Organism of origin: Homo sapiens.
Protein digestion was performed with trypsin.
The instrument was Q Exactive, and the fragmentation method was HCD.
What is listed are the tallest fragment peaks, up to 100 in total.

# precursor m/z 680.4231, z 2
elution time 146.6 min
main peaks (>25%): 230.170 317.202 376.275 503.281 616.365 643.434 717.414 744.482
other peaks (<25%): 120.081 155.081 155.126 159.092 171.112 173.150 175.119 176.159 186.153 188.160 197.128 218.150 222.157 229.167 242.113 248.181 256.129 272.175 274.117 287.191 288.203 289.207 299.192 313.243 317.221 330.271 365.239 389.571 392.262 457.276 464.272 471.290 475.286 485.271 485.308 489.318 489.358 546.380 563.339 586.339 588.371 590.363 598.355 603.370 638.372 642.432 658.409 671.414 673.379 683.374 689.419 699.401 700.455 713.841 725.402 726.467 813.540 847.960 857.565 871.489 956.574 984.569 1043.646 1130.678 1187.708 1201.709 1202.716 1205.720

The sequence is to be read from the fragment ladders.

Neutral mass 1358.832 Da (precursor m/z 680.4231, 2+).

y ions, from the C-terminus, starting at water plus a proton (19.018):
y1 376.275: +357.257 = K(+229.16)
y2 489.358: +113.083 = L/I
y3 546.380: +57.022 = G
y4 643.434: +97.054 = P
y5 744.482: +101.048 = T
y6 857.565: +113.083 = L/I
y7 1043.646: +186.081 = W
How far from the last y ion to MH+? 316.19 = S with the terminal +229.16

b-ion ladder, read starting at the N-terminus, from a single proton (1.007):
b1 317.202: +316.195 = S with the terminal +229.16
b2 503.281: +186.079 = W
b3 616.365: +113.084 = L/I
b4 717.414: +101.049 = T
b6 871.489: +154.075 = a gap that may be G + P (this step gives no order)
b7 984.569: +113.080 = L/I
MH+ less water exceeds the last b ion by 357.26, corresponding to K(+229.16)

[TMT6plex]-SWITPGLK[TMT6plex] is the matched peptide, and its calculated mass is 1358.833 Da. Telling L from I takes more than these masses.

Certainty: 0.99
Ions assigned: y1 (376.275), y2 (489.358), y3 (546.380), y4 (643.434), y5 (744.482), y6 (857.565), y7 (1043.646), b1 (317.202), b2 (503.281), b3 (616.365), b4 (717.414), b6 (871.489), b7 (984.569), y5-H2O (726.467), b2-H2O (485.271), b3-H2O (598.355), b4-H2O (699.401), a1 (289.207), a2 (475.286), a3 (588.371), a4 (689.419), a7 (956.574), prec-H2O++ (671.414), internal PG (155.081), internal GL (171.112), internal TPG (256.129), Imm-W (159.092), cleaved tag (230.170)